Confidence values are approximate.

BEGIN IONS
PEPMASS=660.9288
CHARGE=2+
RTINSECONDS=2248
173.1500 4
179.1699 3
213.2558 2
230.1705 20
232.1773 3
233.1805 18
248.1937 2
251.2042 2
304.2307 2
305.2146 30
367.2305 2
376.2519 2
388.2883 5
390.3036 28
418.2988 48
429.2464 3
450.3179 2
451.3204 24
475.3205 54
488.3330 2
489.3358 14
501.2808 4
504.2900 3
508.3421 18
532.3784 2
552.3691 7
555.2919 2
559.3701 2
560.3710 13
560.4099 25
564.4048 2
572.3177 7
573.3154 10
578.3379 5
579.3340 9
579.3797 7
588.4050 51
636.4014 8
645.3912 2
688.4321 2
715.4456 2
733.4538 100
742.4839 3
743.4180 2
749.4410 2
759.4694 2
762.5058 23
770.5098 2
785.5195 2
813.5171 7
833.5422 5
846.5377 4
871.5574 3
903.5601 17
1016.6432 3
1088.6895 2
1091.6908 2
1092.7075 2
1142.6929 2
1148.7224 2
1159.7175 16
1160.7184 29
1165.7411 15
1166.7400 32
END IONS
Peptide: (+304.21)-IGLPGAGK(+304.21)
How sure: 95%
Elemental formula: C48[13C]14H107N11[15N]4O15
Precursor error: +0.6 ppm
Bond coverage: 7 of 7
Neutral mass: 1319.843 Da
Fragment assignments:
m/z 451.3204: y1
m/z 508.3421: y2
m/z 579.3797: y3
m/z 636.4014: y4
m/z 733.4538: y5
m/z 367.2305: y5 2+
m/z 846.5377: y6
m/z 903.5601: y7
m/z 418.2988: b1
m/z 475.3205: b2
m/z 588.4050: b3
m/z 742.4839: b5
m/z 813.5171: b6
m/z 390.3036: a1
m/z 560.4099: a3
m/z 785.5195: a6
m/z 305.2146: cleaved tag

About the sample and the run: Species: Homo sapiens. Thermal proteome profiling of 20 childhood B cell precursor acute lymphoblastic leukemia cell lines was used to detect functional proteoform groups from peptide melting curves and to link proteoform thermal stability to drug sensitivity. Each TMTpro 16-plex set combines eight heating temperatures (41–63 °C) of two cell lines and was deeply fractionated by HiRIEF before LC-MS/MS. Experimental condition: material: cells; health: childhood B cell precursor acute lymphoblastic leukemia; extract: soluble protein after heat treatment; fraction: 56. Enzymatic digestion was performed using trypsin. Peptides were fragmented with HCD and the spectra were recorded on Q Exactive HF.